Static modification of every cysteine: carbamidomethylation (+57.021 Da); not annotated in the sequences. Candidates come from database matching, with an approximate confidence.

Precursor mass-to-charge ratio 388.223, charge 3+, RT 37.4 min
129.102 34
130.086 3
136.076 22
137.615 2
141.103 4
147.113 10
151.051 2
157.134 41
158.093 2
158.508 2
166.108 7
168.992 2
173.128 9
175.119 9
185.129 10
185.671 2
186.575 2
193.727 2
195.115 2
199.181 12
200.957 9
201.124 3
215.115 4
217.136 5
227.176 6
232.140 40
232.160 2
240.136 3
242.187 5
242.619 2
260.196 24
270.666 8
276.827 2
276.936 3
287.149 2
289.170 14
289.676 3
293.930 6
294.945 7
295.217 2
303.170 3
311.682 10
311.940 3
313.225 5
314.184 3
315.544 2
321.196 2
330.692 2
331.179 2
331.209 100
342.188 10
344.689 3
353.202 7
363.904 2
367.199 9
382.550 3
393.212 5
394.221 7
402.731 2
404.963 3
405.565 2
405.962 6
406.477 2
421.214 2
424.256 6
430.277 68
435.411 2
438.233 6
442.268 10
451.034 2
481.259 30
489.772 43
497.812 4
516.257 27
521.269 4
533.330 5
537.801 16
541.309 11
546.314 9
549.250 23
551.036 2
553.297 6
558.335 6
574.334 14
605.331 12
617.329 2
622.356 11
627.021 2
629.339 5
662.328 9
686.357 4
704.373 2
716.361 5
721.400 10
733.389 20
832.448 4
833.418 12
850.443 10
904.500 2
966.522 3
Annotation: 136.08 [imm. Y]; 157.13 [a2+]; 158.09 [y1-NH3+]; 166.11 [y3++]; 175.12 [y1+]; 185.13 [b2+]; 215.12 [y2-NH3+]; 232.14 [y2+]; 242.19 [int LK]; 303.17 [b5++]; 313.23 [b3+]; 314.18 [y3-NH3+]; 331.21 [y3+]; 367.20 [b6++]; 382.55 [p-NH3+++]; 424.26 [b4-H2O+]; 430.28 [y4+]; 442.27 [b4+]; 481.26 [y8-NH3++]; 489.77 [y8++]; 537.80 [y9-NH3++]; 541.31 [y5-NH3+]; 546.31 [y9++]; 558.34 [y5+]; 605.33 [b5+]; 704.37 [y6-NH3+]; 716.36 [b6-NH3+]; 721.40 [y6+]; 733.39 [b6+]; 833.42 [y7-NH3+]; 850.44 [y7+]
Assignment: ALKEYQVVGR (confidence 99%)
Mods: none
Elemental formula: C52H87N15O15
Theoretical neutral mass: 1161.6506 Da
Intensity explained: 57%
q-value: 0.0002
Species: Schizosaccharomyces pombe
Observed mass: 1161.647 Da
Stretches of unproven order: none

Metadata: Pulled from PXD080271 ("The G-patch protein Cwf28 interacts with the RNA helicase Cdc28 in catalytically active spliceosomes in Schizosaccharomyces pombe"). In terms of species, the sample is from Schizosaccharomyces pombe. Sample details: strain: h- cwf28-TAP::KanMX4; genotype: Cwf28 C-terminally TAP-tagged; material: tandem affinity purification eluate from cells; treatment: bait: Cwf28-TAP; medium: YE + 5S, 32 °C; extract: tandem affinity purification, tryptic digest. Enzymatic digestion was performed using trypsin. Instrument and fragmentation method: LTQ Orbitrap Elite, HCD.